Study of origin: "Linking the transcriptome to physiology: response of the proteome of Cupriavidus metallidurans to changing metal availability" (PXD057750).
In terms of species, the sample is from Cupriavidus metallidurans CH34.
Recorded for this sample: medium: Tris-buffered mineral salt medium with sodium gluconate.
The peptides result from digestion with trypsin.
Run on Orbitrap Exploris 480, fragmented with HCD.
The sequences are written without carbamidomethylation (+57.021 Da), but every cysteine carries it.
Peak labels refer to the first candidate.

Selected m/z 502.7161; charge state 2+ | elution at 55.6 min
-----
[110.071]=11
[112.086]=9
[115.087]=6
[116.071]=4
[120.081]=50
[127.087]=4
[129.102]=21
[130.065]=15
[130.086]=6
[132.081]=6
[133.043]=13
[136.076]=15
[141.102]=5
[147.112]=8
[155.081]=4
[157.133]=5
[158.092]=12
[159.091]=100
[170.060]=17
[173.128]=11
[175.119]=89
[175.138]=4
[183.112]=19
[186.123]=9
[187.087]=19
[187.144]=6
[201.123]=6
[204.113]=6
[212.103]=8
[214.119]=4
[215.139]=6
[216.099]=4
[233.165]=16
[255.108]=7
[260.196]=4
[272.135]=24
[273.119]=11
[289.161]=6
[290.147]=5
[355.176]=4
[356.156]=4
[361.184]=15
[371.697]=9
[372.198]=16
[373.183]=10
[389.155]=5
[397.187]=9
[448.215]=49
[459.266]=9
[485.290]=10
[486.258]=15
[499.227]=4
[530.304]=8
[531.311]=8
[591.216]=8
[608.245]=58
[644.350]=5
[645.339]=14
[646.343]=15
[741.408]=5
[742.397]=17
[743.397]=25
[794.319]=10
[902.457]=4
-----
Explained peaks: imm W at 159.09, y1 at 175.12, y5 at 608.25, y4 at 448.22, y2-H2O at 272.14, a2 at 183.11, y3 at 361.18, imm C(cam) at 133.04, y1-NH3 at 158.09, y2-NH3 at 273.12, y6 at 794.32, imm R-NH3 at 112.09, b3 at 397.19, y5-NH3 at 591.22, y6-NH3^2+ at 389.16, y2 at 290.15, y4-NH3^2+ at 216.10
Call: [-17.0265]-QVWCSADR [near certain, 99%]
PTMs: cyclisation to pyroglutamate on the N-terminus
Error: -0.5 ppm
Explained intensity: 49%
Source protein: Thiol:disulfide interchange protein (dsbC, Q1LIG4)
Protein positions: 177-184
Taxon: Cupriavidus metallidurans
Observed mass: 1003.418 Da
Order not shown by the fragments: Q1-V2